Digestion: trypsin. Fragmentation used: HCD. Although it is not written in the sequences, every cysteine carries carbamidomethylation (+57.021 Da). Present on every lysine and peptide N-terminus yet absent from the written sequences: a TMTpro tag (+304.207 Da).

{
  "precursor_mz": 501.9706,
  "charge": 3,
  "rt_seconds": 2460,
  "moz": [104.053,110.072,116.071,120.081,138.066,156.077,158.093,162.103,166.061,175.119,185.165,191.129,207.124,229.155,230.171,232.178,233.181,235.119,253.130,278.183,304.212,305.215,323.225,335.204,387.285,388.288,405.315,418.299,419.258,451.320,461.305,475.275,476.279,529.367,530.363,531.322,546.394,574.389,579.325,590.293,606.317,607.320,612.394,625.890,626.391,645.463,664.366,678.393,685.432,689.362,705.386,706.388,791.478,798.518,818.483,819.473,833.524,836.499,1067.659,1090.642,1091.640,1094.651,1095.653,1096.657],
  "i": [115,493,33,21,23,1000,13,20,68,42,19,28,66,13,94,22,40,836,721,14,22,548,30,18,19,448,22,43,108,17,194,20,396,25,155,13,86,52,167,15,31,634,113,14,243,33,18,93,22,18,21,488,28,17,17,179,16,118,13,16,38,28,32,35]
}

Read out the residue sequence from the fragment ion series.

The 3+ precursor ion, m/z 501.9706, has neutral mass 1502.890 Da.

Stepping through the y ions from the C-terminus, beginning from water plus a proton (19.018):
y1 156.077: +137.059 = H
y2 253.130: +97.053 = P
y3 685.432: +432.302 = K(+304.21)
y4 798.518: +113.086 = L/I
Gap from the last y ion to MH+: 705.38 = a gap, left open

We read the b series from the N-terminus, starting from a proton (1.007):
b1 419.258: +418.251 = N with the terminal +304.21
b2 476.279: +57.021 = G
b3 607.320: +131.041 = M
b4 706.388: +99.068 = V
b5 819.473: +113.085 = L/I
How far from the last b ion to MH+ minus water? 666.41 = a gap, left open

The matching peptide is NGMVLKPH; 1502.889 Da is its calculated mass. Telling L from I takes more than these masses.

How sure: very high
Peaks accounted for: 156.077: y1 | 253.130: y2 | 685.432: y3 | 798.518: y4 | 419.258: b1 | 476.279: b2 | 607.320: b3 | 706.388: b4 | 819.473: b5 | 626.391: b6++ | 138.066: y1-H2O | 235.119: y2-H2O | 590.293: b3-NH3 | 689.362: b4-NH3 | 579.325: a3 | 678.393: a4 | 791.478: a5 | 530.363: int(KP) | 546.394: int(LK) | 645.463: int(VLK) | 104.053: imm M | 110.072: imm H | 305.215: cleaved tag